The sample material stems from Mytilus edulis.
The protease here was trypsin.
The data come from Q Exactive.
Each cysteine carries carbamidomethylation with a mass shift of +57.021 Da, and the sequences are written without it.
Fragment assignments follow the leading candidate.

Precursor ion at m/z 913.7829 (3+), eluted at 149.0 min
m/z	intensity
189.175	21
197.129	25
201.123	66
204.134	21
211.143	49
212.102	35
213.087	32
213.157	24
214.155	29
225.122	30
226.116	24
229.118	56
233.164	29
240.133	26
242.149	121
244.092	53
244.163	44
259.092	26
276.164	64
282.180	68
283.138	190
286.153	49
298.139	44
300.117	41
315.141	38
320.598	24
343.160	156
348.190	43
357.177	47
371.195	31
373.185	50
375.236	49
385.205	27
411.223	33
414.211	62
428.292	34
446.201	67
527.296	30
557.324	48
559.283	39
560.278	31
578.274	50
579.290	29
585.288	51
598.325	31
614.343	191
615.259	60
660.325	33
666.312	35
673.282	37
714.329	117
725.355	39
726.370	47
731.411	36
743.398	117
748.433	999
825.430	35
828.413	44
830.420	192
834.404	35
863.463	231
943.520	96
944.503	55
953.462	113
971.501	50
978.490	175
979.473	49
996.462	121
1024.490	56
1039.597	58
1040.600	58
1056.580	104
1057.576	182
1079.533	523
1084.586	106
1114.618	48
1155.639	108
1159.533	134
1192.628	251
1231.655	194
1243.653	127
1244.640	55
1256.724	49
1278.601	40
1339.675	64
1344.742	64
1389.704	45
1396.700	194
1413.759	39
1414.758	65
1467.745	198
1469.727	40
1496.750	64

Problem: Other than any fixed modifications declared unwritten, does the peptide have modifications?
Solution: No reportable modification.

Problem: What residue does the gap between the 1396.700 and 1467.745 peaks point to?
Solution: Observed 71.045, residue mass 71.037, matched to alanine (A).

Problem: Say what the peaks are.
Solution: 276.164: y2 +TR, 375.236: y3 +V, 748.433: y6 +PYL, 863.463: y7 +D, 978.490: y8 +D, 1079.533: y9 +T, 1192.628: y10 +I, 1339.675: y11 +F, 1396.700: y12 +G, 1467.745: y13 +A, 343.160: b3 +VDQ, 585.288: b5 +LE, 714.329: b6 +E, 996.462: b9 +PGQ, 1159.533: b10 +Y, 731.411: y6-NH3, 201.123: VT internal, 213.087: DP internal, 214.155: QL-CO internal, 242.149: QL internal, 244.092: DQ internal, 259.092: EE internal, 283.138: PGQ internal, 348.190: YIA internal, 357.177: DQL internal, 371.195: QLE internal, 446.201: PGQY internal, 559.283: PGQYI internal

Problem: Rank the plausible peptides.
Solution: VDQLEEPGQYIAGFITDDPYLVTR (confidence 90%)
Likely also present: NSPAIIFIDELDAIAPK, 2+, precursor 914.00. Ions: 244.163: y2, 971.501: y9, 1084.586: y10, 1231.655: y11, 1344.742: y12